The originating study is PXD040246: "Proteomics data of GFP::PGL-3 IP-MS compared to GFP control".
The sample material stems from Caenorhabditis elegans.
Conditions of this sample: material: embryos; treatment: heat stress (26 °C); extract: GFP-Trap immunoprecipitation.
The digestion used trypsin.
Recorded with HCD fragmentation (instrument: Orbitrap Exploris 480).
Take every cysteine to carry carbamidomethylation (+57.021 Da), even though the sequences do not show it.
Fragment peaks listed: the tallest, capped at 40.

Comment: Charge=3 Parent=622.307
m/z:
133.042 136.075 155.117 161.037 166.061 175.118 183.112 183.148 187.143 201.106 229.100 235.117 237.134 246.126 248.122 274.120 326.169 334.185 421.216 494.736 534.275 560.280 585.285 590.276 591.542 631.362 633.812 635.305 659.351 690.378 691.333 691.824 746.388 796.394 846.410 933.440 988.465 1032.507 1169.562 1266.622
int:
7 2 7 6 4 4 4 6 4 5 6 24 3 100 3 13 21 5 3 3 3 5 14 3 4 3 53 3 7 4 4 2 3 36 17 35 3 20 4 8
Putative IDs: {"CIPIDPHVSPNTVMER": "very high, 99%"}
Modifications: only the fixed ones; Chemical formula: C79H129N23O25S2; Monoisotopic mass: 1863.8971 Da; Matched intensity: 84%; Bonds covered: 9 of 15; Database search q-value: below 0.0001; From protein: Laminin subunit beta-1 (lam-1, O44565); Position in protein: 284-299; Taxon: Caenorhabditis elegans; Measured neutral mass: 1863.899 Da; Order taken from the database: C1-I2, P3-I4, P10-T12, V13-E15
Interpreted peaks:
ion	m/z
a1	133.042
y1	175.118
PH internal	235.117
HV internal	237.134
a2	246.126
b2	274.120
PID internal	326.169
PHV internal	334.185
PHVS internal	421.216
y4	534.275
PIDPH internal	560.280
y10++	585.285
y11++	633.812
PIDPHV internal	659.351
y12++	691.333
y14++	796.394
y7	846.410
y8	933.440
y9	1032.507
y10	1169.562
y11	1266.622